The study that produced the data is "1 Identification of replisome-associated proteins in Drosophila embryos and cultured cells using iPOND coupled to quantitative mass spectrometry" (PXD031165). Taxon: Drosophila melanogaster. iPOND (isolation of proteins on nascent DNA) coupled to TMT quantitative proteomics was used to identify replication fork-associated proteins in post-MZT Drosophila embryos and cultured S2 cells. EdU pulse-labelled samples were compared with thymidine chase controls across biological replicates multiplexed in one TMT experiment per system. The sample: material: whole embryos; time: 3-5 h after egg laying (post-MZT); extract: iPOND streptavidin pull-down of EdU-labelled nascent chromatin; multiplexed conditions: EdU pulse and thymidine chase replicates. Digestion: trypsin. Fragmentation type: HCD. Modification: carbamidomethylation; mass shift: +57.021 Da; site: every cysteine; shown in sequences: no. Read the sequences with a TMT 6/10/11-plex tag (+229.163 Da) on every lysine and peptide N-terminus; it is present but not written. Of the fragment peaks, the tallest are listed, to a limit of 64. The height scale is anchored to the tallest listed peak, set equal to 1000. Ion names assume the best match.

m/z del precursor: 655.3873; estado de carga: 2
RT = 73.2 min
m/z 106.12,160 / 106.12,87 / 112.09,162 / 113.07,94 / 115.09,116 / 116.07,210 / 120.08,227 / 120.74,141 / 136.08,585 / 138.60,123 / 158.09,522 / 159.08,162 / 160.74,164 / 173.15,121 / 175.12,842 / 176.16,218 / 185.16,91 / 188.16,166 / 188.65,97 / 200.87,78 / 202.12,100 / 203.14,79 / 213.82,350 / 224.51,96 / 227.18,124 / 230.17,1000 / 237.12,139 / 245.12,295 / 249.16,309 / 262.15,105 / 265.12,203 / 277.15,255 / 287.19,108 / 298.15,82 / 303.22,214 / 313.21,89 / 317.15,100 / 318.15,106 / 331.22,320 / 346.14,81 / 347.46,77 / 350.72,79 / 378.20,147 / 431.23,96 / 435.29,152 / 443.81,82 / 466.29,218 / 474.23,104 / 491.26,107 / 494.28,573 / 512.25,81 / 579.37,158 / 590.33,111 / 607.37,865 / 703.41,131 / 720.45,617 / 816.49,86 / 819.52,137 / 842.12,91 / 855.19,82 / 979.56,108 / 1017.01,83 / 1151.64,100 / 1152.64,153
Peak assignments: y1 (175.12), y2 (262.15), y5 (491.26), y6 (590.33), y7 (703.41), y8 (816.49), y9 (979.56), b1 (331.22), b2 (494.28), b3 (607.37), b4 (720.45), b5 (819.52), y1-17 (158.09), y2-17 (245.12), y5-17 (474.23), a1 (303.22), a2 (466.29), a3 (579.37), internal TG (159.08), internal LL (227.18), internal YL-28 (249.16), internal YL (277.15), internal TGAS (317.15), imm R-17 (112.09), imm Y (136.08), intact tag (230.17)
Candidates, best first:
1. TYLLVTGASR (prob. 0.99)
Formula: C56[13C]4H101N14[15N]O17
Calculated mass: 1308.7604 Da
Precursor mass error: -0.3 ppm
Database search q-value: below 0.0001
Precursor neutral mass: 1308.760 Da
Stretches of unproven order: T6-A8